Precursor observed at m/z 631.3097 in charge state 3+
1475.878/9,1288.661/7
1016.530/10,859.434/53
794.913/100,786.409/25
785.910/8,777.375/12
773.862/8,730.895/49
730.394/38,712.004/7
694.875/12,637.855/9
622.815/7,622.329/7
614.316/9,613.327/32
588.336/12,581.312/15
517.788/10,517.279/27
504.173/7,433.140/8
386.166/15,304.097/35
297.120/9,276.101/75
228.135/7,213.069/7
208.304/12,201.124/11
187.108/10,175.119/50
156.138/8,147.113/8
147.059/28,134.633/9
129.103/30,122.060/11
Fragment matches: 175.119 y1; 517.279 y8++; 581.312 y9++; 637.855 y10++; 694.875 y11++; 730.394 y12++; 794.913 y13++; 859.434 y14++; 304.097 b2; 433.140 b3; 504.173 b4; 1016.530 y8-NH3; 785.910 y13-H2O++; 786.409 y13-NH3++; 147.059 a1; 276.101 a2; 201.124 VT internal; 228.135 NI internal; 730.895 y12++ M+1
Suggested sequence: [+43.0058]-MEEANIQPNRVTYQR
Certainty: fairly high, 85%
Close rivals: something else (very low, 15%)
Modified residues: carbamylation on the N-terminus | Mass error: +3.5 ppm | Explained intensity: 70% | Bond coverage: 8 of 14 | Protein match: Leucine-rich PPR motif-containing protein, mitochondrial (LRPPRC, P42704) | Protein's organism: Homo sapiens

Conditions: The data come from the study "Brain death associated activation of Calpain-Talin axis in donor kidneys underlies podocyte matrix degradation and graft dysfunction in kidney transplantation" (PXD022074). The sample comes from Homo sapiens. Conditions of this sample: run type: fraction series; material: kidney cortex biopsy, pooled; fraction: gel slice 06. Protease used: trypsin. Data were collected on Q Exactive HF.